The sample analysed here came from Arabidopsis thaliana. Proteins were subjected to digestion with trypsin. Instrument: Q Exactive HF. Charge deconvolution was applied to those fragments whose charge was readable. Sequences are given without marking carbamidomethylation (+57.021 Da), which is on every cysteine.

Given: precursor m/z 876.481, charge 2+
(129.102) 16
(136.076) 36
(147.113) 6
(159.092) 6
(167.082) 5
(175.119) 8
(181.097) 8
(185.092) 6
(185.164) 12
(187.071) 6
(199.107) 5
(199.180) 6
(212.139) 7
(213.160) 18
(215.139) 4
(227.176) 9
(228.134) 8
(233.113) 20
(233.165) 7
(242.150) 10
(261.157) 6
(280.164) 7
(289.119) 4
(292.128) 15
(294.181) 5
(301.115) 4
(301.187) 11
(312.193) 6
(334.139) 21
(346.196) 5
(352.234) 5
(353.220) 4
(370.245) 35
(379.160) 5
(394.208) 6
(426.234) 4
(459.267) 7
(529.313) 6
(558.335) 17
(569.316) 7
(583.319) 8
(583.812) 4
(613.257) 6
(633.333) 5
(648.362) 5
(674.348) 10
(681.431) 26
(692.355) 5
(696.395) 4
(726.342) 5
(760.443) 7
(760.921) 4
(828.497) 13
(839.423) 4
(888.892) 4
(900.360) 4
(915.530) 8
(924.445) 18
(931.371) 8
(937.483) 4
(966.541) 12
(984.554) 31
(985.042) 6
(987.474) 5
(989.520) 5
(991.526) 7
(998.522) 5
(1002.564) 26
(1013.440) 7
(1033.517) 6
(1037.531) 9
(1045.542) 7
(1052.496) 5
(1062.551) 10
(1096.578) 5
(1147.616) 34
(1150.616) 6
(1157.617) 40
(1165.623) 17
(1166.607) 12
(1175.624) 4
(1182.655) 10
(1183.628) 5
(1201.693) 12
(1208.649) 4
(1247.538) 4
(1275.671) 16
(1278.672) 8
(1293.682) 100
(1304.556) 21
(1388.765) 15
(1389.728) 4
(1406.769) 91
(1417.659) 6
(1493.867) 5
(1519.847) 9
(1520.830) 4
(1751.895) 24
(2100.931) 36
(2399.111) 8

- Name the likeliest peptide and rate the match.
  KLQPTIFSSYQLLVD (prob. 0.99)

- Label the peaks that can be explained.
  Y immonium 136.076 | internal-PT-H2O 181.097 | internal-LV-CO 185.164 | internal-PT 199.107 | internal-LL-CO 199.180 | internal-LV 213.160 | internal-TI 215.139 | internal-LL 227.176 | y2 233.113 | internal-LQ 242.150 | internal-YQ 292.128 | internal-PTI-H2O 294.181 | internal-PTI 312.193 | y3 346.196 | b3-H2O 352.234 | b3-NH3 353.220 | b3 370.245 | internal-SYQ 379.160 | b10²⁺ 583.319 | b6 681.431 | b7 828.497 | b8 915.530 | b9-H2O 984.554 | b9 1002.564 | b10-H2O 1147.616 | b10 1165.623 | y10-H2O 1166.607 | b11-H2O 1275.671 | b11 1293.682 | b12-H2O 1388.765 | b12-NH3 1389.728 | b12 1406.769 | b13 1519.847

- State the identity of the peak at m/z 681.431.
  The peak at m/z 681.431 comes from b6, that is, the first 6 residues (KLQPTI), charge 1+.

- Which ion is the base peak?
  The peak at m/z 1293.682 is assigned to b11, which represents the first 11 residues (KLQPTIFSSYQ), charge 1+.

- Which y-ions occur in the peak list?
  y2 and y3.

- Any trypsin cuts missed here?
  Cleavage was missed after K1, for a total of 1.